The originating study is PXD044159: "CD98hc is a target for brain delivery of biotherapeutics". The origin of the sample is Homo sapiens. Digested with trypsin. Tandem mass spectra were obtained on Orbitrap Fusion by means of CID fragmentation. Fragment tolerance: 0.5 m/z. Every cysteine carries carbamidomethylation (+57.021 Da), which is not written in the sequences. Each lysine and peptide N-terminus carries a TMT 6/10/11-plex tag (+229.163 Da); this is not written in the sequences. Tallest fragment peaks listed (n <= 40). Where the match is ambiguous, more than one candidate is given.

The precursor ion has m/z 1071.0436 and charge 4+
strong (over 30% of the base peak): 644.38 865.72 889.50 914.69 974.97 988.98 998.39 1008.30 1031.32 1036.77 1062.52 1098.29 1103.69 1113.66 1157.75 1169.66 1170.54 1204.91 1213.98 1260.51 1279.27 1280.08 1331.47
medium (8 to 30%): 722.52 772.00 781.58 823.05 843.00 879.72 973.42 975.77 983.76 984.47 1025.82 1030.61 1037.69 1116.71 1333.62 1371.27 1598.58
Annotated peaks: 644.38 y5 | 722.52 b4 | 973.42 y8 | 984.47 b26^3+ | 1025.82 b16^2+ | 1030.61 y20-18^2+ | 1103.69 b30^3+ | 1116.71 y22^2+ | 1260.51 y11 | 1331.47 y12 | 1333.62 b23-17^2+ or b23-18^2+ | 1598.58 y15
Peptide call: LSYEIPTEEGGDRYPLPGHLASAGPLASAESLEPVSWR
Reliability: strong
Precursor error: -3.3 ppm
Cleavages seen: 7 of 37
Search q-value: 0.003
From protein: Tensin-2 (TNS2, Q63HR2)
Protein positions: 844-881
Protein's organism: Homo sapiens